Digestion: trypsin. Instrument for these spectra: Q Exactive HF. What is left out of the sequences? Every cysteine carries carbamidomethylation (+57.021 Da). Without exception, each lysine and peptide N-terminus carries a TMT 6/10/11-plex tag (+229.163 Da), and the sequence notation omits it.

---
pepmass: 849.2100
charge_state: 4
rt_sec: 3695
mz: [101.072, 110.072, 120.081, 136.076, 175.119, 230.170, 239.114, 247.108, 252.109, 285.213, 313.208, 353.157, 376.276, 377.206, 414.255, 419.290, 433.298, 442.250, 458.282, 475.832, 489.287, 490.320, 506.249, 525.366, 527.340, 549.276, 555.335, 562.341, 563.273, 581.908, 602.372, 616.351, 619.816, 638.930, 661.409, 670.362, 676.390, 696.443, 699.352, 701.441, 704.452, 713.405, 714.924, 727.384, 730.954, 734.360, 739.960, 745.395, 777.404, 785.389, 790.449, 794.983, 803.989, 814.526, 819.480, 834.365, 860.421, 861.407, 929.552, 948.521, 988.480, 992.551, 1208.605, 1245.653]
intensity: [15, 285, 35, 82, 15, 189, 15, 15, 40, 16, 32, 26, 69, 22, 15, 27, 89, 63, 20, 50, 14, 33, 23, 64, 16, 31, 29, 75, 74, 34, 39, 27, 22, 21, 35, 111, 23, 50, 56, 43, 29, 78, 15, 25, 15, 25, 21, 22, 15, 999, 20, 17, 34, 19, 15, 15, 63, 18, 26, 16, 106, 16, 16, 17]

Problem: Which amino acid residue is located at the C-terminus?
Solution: Lysine, written K.

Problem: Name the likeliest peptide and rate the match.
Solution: KHILVINDSQFDDEGVYTAEVEGK (prob. 0.99)

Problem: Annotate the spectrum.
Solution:
101.072	immonium Q
110.072	immonium H
120.081	immonium F
136.076	immonium Y
230.170	tag ion
376.276	y1
419.290	b3 2+
433.298	y2
475.832	b4 2+
525.366	b5 2+
562.341	y3
581.908	b6 2+
638.930	b7 2+
661.409	y4
696.443	b8 2+
730.954	b9-H2O 2+
739.960	b9 2+
790.449	y5
794.983	b10-H2O 2+
803.989	b10 2+
992.551	b13 2+

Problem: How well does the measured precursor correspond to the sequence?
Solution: Since the calculated m/z is 849.2091, the error works out to +1.1 ppm.